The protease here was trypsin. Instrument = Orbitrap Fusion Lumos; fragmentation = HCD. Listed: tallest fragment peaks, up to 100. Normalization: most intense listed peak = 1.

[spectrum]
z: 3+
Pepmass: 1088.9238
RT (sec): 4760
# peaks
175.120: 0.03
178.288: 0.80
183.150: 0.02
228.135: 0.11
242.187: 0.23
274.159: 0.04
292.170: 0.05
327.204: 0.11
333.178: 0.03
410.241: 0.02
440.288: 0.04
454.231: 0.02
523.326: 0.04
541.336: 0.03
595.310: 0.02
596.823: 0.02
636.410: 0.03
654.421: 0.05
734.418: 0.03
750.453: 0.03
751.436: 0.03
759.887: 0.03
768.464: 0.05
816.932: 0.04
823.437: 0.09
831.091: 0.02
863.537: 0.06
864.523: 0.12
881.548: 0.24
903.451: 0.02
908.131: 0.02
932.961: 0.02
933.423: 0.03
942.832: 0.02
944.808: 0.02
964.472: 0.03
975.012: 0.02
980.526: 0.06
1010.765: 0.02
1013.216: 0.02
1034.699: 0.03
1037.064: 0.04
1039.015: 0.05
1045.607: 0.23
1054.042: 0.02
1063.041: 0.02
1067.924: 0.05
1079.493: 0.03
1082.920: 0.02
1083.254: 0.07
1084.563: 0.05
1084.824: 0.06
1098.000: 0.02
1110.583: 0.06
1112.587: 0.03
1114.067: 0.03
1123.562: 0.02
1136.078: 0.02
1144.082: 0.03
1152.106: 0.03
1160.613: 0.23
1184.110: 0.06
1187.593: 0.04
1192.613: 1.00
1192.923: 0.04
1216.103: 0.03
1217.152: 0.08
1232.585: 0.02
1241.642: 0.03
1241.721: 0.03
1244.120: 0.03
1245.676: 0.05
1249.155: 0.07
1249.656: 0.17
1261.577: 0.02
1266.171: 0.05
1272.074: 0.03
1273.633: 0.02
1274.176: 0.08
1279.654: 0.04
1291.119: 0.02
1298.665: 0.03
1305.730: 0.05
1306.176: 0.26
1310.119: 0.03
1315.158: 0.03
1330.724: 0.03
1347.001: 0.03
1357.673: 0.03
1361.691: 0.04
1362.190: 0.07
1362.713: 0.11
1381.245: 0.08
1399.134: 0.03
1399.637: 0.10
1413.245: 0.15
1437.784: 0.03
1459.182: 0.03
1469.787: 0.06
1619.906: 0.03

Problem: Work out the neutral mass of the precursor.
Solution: 3263.750 Da, i.e. (m/z − 1.00728) × 3.

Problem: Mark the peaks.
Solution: {"y1": 175.120, "b2": 228.135, "b3": 327.204, "b4": 440.288, "int(PQDI)": 454.231, "b5-H2O": 523.326, "b5": 541.336, "y10++": 596.823, "b6-H2O": 636.410, "b6": 654.421, "y6": 734.418, "b7-H2O": 750.453, "b7-NH3": 751.436, "b7": 768.464, "y14++": 823.437, "b8-H2O": 863.537, "b8-NH3": 864.523, "b8": 881.548, "y15++": 903.451, "b17++": 980.526, "y26+++": 1013.216, "b18++": 1037.064, "y17++": 1039.015, "y9": 1045.607, "precursor-H2O+++": 1082.920, "precursor-NH3+++": 1083.254, "b19++": 1110.583, "y19++": 1144.082, "y20-CH4SO++": 1160.613, "y20++": 1192.613, "y21-CH4SO++": 1217.152, "y11-CH4SO": 1241.721, "y21++": 1249.155, "y21++ M+1": 1249.656, "b22++": 1266.171, "y22-CH4SO++": 1274.176, "y11": 1305.730, "y22++": 1306.176, "y23-CH4SO++": 1330.724, "y23++": 1362.713, "y24-CH4SO++": 1381.245, "y24++": 1413.245, "y25-CH4SO++": 1437.784, "y25++": 1469.787, "b14": 1619.906}

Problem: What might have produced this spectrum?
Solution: LNVLTLNLPPLRDC(cam)PQDIM(ox)PLTELFVAR (almost certain, 99%)